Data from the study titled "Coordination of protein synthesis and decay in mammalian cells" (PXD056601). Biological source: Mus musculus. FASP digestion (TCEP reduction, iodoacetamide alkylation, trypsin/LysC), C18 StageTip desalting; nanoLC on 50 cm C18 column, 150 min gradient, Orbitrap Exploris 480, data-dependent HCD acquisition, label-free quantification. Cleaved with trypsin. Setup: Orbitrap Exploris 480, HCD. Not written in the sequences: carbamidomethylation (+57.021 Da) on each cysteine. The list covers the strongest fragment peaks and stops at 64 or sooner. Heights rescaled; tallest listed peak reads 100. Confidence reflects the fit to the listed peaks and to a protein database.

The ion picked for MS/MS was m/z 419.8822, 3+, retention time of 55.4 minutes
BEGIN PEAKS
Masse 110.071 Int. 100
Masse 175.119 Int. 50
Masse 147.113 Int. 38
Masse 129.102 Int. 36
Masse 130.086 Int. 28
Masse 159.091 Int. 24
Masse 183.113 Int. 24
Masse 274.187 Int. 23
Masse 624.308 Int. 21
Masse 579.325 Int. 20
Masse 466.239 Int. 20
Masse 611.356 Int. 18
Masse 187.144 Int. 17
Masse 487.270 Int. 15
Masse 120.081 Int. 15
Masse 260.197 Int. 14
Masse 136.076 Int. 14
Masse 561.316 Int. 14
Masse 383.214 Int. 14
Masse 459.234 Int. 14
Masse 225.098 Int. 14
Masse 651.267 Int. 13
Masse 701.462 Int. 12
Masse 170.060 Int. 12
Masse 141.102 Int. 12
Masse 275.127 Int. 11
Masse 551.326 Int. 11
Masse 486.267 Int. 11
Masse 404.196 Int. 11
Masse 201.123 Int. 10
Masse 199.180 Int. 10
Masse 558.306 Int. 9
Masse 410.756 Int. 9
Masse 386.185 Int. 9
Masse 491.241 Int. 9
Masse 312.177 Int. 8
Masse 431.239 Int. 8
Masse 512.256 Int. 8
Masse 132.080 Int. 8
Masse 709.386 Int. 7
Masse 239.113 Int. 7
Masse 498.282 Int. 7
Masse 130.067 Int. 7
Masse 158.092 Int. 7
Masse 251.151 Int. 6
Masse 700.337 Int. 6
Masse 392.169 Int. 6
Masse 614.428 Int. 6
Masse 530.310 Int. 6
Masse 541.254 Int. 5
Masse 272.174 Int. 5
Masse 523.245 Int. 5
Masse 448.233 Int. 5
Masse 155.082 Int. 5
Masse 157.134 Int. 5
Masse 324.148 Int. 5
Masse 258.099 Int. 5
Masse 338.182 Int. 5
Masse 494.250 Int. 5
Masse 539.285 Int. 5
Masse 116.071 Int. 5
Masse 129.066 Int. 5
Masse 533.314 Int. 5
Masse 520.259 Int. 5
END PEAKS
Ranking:
1. [Gln->pyro-Glu]-QPLHVSTEAHR: confident
Monoisotopic mass: 1256.6262 Da
Precursor error: -1.1 ppm
Cleavages seen: 6 of 10
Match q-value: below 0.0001
Protein: Protein TANC1 (Tanc1, Q0VGY8)
Neutral mass: 1256.625 Da
Order taken from the database: Q1-H4, S6-T7
Explained peaks: 110.071 immonium H; 175.119 y1; 383.214 y3; 459.234 b4; 558.306 b5; 312.177 y2; 431.239 a4; 512.256 y4; 158.092 y1-NH3; 700.337 y6; 530.310 a5; 494.250 y4-H2O